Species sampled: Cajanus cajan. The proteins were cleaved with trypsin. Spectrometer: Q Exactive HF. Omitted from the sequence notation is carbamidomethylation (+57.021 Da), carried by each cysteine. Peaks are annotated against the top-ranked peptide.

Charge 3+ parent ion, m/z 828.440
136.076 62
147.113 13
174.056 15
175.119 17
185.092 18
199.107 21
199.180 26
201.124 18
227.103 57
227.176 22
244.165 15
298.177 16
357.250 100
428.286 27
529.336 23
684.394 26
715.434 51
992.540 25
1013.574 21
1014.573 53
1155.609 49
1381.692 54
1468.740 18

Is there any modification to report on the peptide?
Nope.

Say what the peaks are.
- immonium Y, 136.076
- y1, 147.113
- int SP, 185.092
- int PE-CO, 199.107
- a2, 199.180
- int SI, 201.124
- int PE, 227.103
- b2, 227.176
- y3, 357.250
- y4, 428.286
- y5, 529.336
- b7, 684.394
- y7, 715.434
- y9, 992.540
- y10, 1155.609
- y12, 1381.692
- y13, 1468.740

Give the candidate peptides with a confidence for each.
* ILAADSILFASPEYNYSVTAPLK, probability 0.99

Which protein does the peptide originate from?
NAD(P)H dehydrogenase (quinone) (KK1_015216, A0A151SY91), residues 79 to 101.

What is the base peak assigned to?
The peak at m/z 357.250 comes from y3, that is, the last 3 residues (PLK), charge 1+.

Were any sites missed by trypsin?
No, none.